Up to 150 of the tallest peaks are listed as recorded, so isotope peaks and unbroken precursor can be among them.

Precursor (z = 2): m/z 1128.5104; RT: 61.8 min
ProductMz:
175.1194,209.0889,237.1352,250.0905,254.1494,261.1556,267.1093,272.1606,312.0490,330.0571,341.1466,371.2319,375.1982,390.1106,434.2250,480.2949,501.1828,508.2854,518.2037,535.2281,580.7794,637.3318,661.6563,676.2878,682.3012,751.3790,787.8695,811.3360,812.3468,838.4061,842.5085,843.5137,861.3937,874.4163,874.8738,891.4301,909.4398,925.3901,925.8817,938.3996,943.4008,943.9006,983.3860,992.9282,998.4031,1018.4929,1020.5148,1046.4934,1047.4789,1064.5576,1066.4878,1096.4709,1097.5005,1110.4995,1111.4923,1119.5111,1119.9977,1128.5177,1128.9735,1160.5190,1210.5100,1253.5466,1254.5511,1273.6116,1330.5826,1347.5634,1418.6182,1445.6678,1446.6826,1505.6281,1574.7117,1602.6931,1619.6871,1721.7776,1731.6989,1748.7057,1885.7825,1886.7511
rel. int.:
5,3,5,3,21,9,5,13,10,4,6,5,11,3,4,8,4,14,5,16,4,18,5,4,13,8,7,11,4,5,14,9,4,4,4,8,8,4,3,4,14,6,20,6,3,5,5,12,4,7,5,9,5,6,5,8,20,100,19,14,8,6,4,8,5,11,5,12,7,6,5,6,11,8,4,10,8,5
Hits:
1) ASLVHENSAHNIGDEFC[Carbamidomethyl]NNK [99%]
Bond coverage: 15 of 19 | Protein: Asparagine synthetase [glutamine-hydrolyzing] (asns-2, Q21463) | Position in protein: 533-552 | Measured neutral mass: 2255.006 Da | Order not fixed by the main ion series: A1-L3, G13-D14, N19-K20
Ions assigned: 254.1494 (b(3)-H2O); 983.3860 (y(8)); 1119.9977 (precursor-NH3^2+); 637.3318 (b(6)); 535.2281 (y(4)); 943.4008 (y(16)^2+); 1160.5190 (b(11)); 508.2854 (b(5)); 682.3012 (y(5)); 272.1606 (b(3)); 1445.6678 (b(14)); 1046.4934 (b(10)); 1347.5634 (y(11)); 1619.6871 (y(14)); 811.3360 (y(6)); 375.1982 (y(3)); 1748.7057 (y(15)); 1096.4709 (y(9)); 261.1556 (y(2)); 891.4301 (b(9)-H2O); 1210.5100 (y(10)); 1119.5111 (precursor-H2O^2+); 1885.7825 (y(16)); 1721.7776 (b(16)); 751.3790 (b(7)); 909.4398 (b(9)); 1273.6116 (b(12)); 480.2949 (a(5)); 1446.6826 (b(14) isotope); 787.8695 (b(15)^2+); 1505.6281 (y(13)); 992.9282 (y(17)^2+); 943.9006 (y(16)^2+ isotope); 1574.7117 (b(15)); 838.4061 (b(8)); 267.1093 (internal-HE); 1418.6182 (y(12)); 518.2037 (y(4)-NH3); 371.2319 (b(4)); 237.1352 (internal-VH); 874.8738 (y(15)^2+); 1731.6989 (y(15)-NH3); 580.7794 (b(11)^2+); 812.3468 (y(6) isotope); 861.3937 (b(16)^2+)

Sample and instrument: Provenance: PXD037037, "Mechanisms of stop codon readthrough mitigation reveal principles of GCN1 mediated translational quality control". Species listed for the study: Caenorhabditis elegans and Homo sapiens. Protein cleavage by trypsin. Note that the data were acquired on Q Exactive HF with HCD fragmentation.